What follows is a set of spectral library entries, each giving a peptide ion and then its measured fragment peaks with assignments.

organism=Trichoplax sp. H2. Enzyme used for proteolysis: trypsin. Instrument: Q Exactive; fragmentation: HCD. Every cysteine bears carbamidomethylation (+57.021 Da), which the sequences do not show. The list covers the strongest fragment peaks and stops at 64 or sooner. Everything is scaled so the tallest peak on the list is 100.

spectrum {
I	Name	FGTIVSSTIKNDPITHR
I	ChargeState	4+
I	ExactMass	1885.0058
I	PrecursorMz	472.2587
1802.859 ; intensité 14
1568.745 ; intensité 14
1542.546 ; intensité 13
1025.146 ; intensité 13
852.426 ; intensité 18 (y7)
845.444 ; intensité 19
738.406 ; intensité 11
734.394 ; intensité 16 (y13 2+)
685.354 ; intensité 16
684.863 ; intensité 19 (y12 2+)
623.363 ; intensité 73 (y5)
601.799 ; intensité 18
490.769 ; intensité 18 (y8 2+)
413.225 ; intensité 100 (y3)
373.223 ; intensité 18
312.182 ; intensité 52 (y2)
280.140 ; intensité 13
261.972 ; intensité 57
258.107 ; intensité 13
254.150 ; intensité 42
242.183 ; intensité 10
226.155 ; intensité 13
221.129 ; intensité 12
213.160 ; intensité 11 (internal IV)
207.617 ; intensité 10
205.097 ; intensité 25 (b2)
187.144 ; intensité 71
185.165 ; intensité 79 (internal IV-CO)
183.150 ; intensité 13
175.119 ; intensité 65 (y1)
159.076 ; intensité 12 (internal GT)
147.112 ; intensité 18
132.081 ; intensité 12
}
ID confidence: 0.99

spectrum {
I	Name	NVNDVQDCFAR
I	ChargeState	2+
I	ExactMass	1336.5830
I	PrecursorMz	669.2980
1233.520 ; intensité 3
1124.479 ; intensité 25 (y9)
1107.437 ; intensité 3
1060.477 ; intensité 3
1010.427 ; intensité 11 (y8)
936.427 ; intensité 3
895.406 ; intensité 17 (y7)
858.384 ; intensité 3
850.407 ; intensité 9
796.342 ; intensité 22 (y6)
737.322 ; intensité 3
727.940 ; intensité 2
721.327 ; intensité 4
660.349 ; intensité 4
617.283 ; intensité 2
612.265 ; intensité 3
553.255 ; intensité 14 (y4)
535.247 ; intensité 9 (y4-H2O)
530.732 ; intensité 3
443.187 ; intensité 8 (b4)
429.694 ; intensité 8
426.159 ; intensité 3 (b4-NH3)
423.262 ; intensité 7
410.206 ; intensité 16
361.023 ; intensité 7
359.029 ; intensité 4
357.067 ; intensité 3
348.192 ; intensité 8
343.015 ; intensité 2
339.129 ; intensité 3
329.146 ; intensité 9 (internal VND)
311.137 ; intensité 3 (b3-NH3)
302.172 ; intensité 2
284.163 ; intensité 2
277.154 ; intensité 8
276.166 ; intensité 18
262.150 ; intensité 34
260.196 ; intensité 9
249.159 ; intensité 11
247.144 ; intensité 4
246.157 ; intensité 4 (y2)
230.077 ; intensité 5
226.082 ; intensité 3
214.118 ; intensité 26 (b2)
201.123 ; intensité 17
186.124 ; intensité 100 (a2)
186.107 ; intensité 4
175.119 ; intensité 21 (y1)
173.128 ; intensité 36
169.097 ; intensité 11
159.091 ; intensité 3
158.093 ; intensité 4 (y1-NH3)
157.133 ; intensité 3
157.108 ; intensité 3 (y1-H2O)
147.113 ; intensité 13
141.102 ; intensité 14
136.076 ; intensité 20
130.086 ; intensité 2
129.102 ; intensité 24
127.087 ; intensité 12
110.071 ; intensité 15
102.055 ; intensité 3
101.071 ; intensité 3 (Q immonium)
96.757 ; intensité 11
}
ID confidence: 0.99

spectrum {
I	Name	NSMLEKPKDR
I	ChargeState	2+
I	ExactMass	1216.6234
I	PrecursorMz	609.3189
1016.549 ; intensité 14 (y8)
885.513 ; intensité 59 (y7)
772.432 ; intensité 73 (y6)
754.421 ; intensité 5 (y6-H2O)
643.389 ; intensité 52 (y5)
600.811 ; intensité 18 (prec-NH3 2+)
600.315 ; intensité 10 (prec-H2O 2+)
575.246 ; intensité 6 (b5)
552.294 ; intensité 21 (y9 2+)
515.294 ; intensité 91 (y4)
508.780 ; intensité 29 (y8 2+)
499.775 ; intensité 4 (y8-H2O 2+)
498.264 ; intensité 4 (y4-NH3)
468.886 ; intensité 3
446.207 ; intensité 15 (b4)
443.260 ; intensité 18 (y7 2+)
434.248 ; intensité 3
429.183 ; intensité 4 (b4-NH3)
377.713 ; intensité 3 (y6-H2O 2+)
374.176 ; intensité 5 (internal MLE)
341.218 ; intensité 5
333.122 ; intensité 69 (b3)
332.162 ; intensité 3 (internal SML)
316.096 ; intensité 5 (b3-NH3)
315.111 ; intensité 23 (b3-H2O)
305.128 ; intensité 13 (a3)
298.084 ; intensité 4
290.146 ; intensité 6 (y2)
287.118 ; intensité 3
257.123 ; intensité 3
252.108 ; intensité 3
245.132 ; intensité 4 (internal ML)
244.166 ; intensité 5
243.132 ; intensité 3 (internal LE)
240.134 ; intensité 14
226.155 ; intensité 3 (internal KP)
219.080 ; intensité 5 (internal SM)
217.136 ; intensité 12 (internal ML-CO)
215.139 ; intensité 3 (internal LE-CO)
202.082 ; intensité 67 (b2)
201.564 ; intensité 3
191.085 ; intensité 6 (internal SM-CO)
189.086 ; intensité 3
187.145 ; intensité 3
185.056 ; intensité 4 (b2-NH3)
184.072 ; intensité 4 (b2-H2O)
175.119 ; intensité 100 (y1)
174.087 ; intensité 39 (a2)
158.092 ; intensité 4 (y1-NH3)
157.061 ; intensité 15
147.112 ; intensité 5
143.081 ; intensité 10
130.086 ; intensité 6
129.102 ; intensité 52
116.070 ; intensité 3
115.050 ; intensité 3
110.072 ; intensité 16
104.053 ; intensité 87 (M immonium)
98.392 ; intensité 3
96.759 ; intensité 5
96.754 ; intensité 3
87.056 ; intensité 11 (a1)
86.097 ; intensité 17 (L/I immonium)
84.081 ; intensité 17 (K-NH3 immonium)
}
ID confidence: 0.99

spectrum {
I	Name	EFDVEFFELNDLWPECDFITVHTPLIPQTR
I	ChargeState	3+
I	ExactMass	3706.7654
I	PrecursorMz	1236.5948
2063.282 ; intensité 4
2025.019 ; intensité 38 (y17 isotope)
2024.022 ; intensité 24 (y17)
1610.275 ; intensité 6
1609.812 ; intensité 6
1545.768 ; intensité 6
1545.246 ; intensité 6
1523.847 ; intensité 5
1522.872 ; intensité 14 (y13)
1471.721 ; intensité 20
1398.693 ; intensité 14
1389.160 ; intensité 4
1386.590 ; intensité 5
1333.668 ; intensité 9
1277.122 ; intensité 21
1268.122 ; intensité 4 (y21-NH3 2+)
1262.727 ; intensité 25 (y11)
1219.609 ; intensité 6 (y20 2+)
1201.530 ; intensité 6
1200.536 ; intensité 5
1162.609 ; intensité 21
1162.104 ; intensité 5 (y19 2+)
1161.666 ; intensité 5 (y10)
1148.573 ; intensité 5
1106.054 ; intensité 36
1105.563 ; intensité 22 (y18 2+)
1097.040 ; intensité 5 (y18-NH3 2+)
1062.600 ; intensité 44 (y9)
1044.426 ; intensité 4
1043.436 ; intensité 5 (b8)
1012.514 ; intensité 55 (y17 2+)
1004.500 ; intensité 4
1004.011 ; intensité 15 (y17-NH3 2+)
944.402 ; intensité 4
925.543 ; intensité 25 (y8)
914.397 ; intensité 5 (b7)
899.459 ; intensité 4 (y15 2+)
880.411 ; intensité 4
824.496 ; intensité 57 (y7)
767.328 ; intensité 14 (b6)
762.313 ; intensité 6 (internal PECDFI)
749.311 ; intensité 6 (b6-H2O)
650.238 ; intensité 5
638.277 ; intensité 6
631.862 ; intensité 4 (y11 2+)
620.254 ; intensité 14 (b5)
619.268 ; intensité 4
602.248 ; intensité 13 (b5-H2O)
593.255 ; intensité 4
502.159 ; intensité 12 (internal PECD)
501.276 ; intensité 100 (y4)
501.211 ; intensité 5
491.210 ; intensité 13 (b4)
473.201 ; intensité 20 (b4-H2O)
463.215 ; intensité 6 (a4)
445.205 ; intensité 20
424.184 ; intensité 13 (internal EFF)
406.170 ; intensité 5
392.143 ; intensité 27 (b3)
374.134 ; intensité 23 (b3-H2O)
344.145 ; intensité 6 (internal DVE)
343.161 ; intensité 6 (internal LND)
277.118 ; intensité 25 (b2)
259.108 ; intensité 7 (b2-H2O)
}
ID confidence: 0.99

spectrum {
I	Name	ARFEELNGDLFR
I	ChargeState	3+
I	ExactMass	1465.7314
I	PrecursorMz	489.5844
746.376 ; intensité 6 (b6)
722.348 ; intensité 8
721.359 ; intensité 22 (y6)
704.332 ; intensité 22 (y6-NH3)
686.315 ; intensité 5
633.299 ; intensité 100 (b5)
607.315 ; intensité 41 (y5)
605.300 ; intensité 18 (a5)
550.297 ; intensité 16 (y4)
504.257 ; intensité 26 (b4)
476.264 ; intensité 4 (a4)
435.272 ; intensité 34 (y3)
418.995 ; intensité 27
401.983 ; intensité 4
400.985 ; intensité 49
341.687 ; intensité 7
322.187 ; intensité 29 (y2)
305.161 ; intensité 5 (y2-NH3)
211.120 ; intensité 9 (b2-NH3)
190.098 ; intensité 5
188.352 ; intensité 4
175.119 ; intensité 42 (y1)
149.045 ; intensité 5
143.117 ; intensité 4
129.102 ; intensité 21
120.081 ; intensité 46 (F immonium)
110.071 ; intensité 6
102.055 ; intensité 22 (E immonium)
}
ID confidence: 0.99